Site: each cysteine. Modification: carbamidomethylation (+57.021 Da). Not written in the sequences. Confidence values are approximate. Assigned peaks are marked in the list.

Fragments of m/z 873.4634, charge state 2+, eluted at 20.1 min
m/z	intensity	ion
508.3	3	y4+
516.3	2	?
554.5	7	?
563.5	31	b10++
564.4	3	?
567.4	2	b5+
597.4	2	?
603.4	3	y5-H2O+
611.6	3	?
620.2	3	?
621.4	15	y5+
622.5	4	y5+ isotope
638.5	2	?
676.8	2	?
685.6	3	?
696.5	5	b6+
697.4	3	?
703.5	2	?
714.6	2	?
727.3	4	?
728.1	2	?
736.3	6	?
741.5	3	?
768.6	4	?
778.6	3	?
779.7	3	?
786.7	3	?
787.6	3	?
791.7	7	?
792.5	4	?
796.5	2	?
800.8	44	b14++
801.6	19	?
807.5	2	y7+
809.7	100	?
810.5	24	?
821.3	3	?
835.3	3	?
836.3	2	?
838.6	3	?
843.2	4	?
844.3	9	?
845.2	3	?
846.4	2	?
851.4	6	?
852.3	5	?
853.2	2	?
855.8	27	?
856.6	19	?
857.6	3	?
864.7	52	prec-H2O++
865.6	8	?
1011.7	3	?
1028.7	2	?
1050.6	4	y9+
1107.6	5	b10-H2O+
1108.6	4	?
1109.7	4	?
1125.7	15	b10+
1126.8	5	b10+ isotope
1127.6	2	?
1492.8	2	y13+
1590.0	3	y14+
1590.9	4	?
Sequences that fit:
- RPVITERSADLMTEK, probability 0.99
Molecular formula: C73H128N22O25S | Calculated mass: 1744.9142 Da | Explained intensity: 36% | Backbone bonds with an ion: 8 of 14 | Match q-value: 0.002 | From protein: Large ribosomal subunit protein uL23 (rplW, P42924) | Residues: 10-24 | Residues the ladder does not order: V3-T5, R7-S8, A9-D10, M12-E14

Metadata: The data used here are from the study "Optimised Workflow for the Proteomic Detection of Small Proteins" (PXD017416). Sample: Bacillus subtilis subsp. subtilis str. 168. Sample conditions: strain: 168 trp+; material: cells (intracellular proteins); extract: Lys-C digest; method: LTQ Orbitrap Elite, CID. The fragmentation method was CID. MS2 resolution: low (0.5 m/z tolerance).